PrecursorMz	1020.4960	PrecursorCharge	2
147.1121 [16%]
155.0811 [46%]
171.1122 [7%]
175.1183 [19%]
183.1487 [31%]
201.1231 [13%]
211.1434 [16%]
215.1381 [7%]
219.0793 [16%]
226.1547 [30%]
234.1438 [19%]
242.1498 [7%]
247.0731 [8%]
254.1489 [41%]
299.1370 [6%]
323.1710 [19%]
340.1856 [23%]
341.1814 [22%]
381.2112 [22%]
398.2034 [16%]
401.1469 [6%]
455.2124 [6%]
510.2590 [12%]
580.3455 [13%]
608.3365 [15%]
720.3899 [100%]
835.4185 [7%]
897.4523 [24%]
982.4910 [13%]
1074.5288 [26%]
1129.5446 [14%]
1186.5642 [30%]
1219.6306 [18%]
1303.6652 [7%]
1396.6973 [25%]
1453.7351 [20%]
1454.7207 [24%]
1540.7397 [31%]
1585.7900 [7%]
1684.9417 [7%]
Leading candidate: DMPGVSGPIGFFDPLEFSK (prob. 0.99)
Modifications: none
Chemical formula: C95H138N20O28S
Mass error: +3.2 ppm
Intensity explained: 72%
Cleavages seen: 14 of 18
Fragment matches: y_1 +K at 147.1121, y_2 +S at 234.1438, y_3 +F at 381.2112, y_4 +E at 510.2590, y_6 +PL at 720.3899, y_7 +D at 835.4185, y_8 +F at 982.4910, y_9 +F at 1129.5446, y_10 +G at 1186.5642, y_12 +PI at 1396.6973, y_13 +G at 1453.7351, y_14 +S at 1540.7397, y_17(2+) +PGV at 897.4523, b_2 +DM at 247.0731, b_4 +PG at 401.1469, a_2 at 219.0793, internal PG at 155.0811, internal IG at 171.1122, internal PI-CO at 183.1487, internal PI at 211.1434, internal PGV at 254.1489, internal PLE at 340.1856, internal PGVS at 341.1814, internal PGVSG at 398.2034, internal DPLE at 455.2124

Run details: The sample comes from Phaeocystis antarctica. Proteins were subjected to digestion with trypsin. Instrument of acquisition: Q Exactive.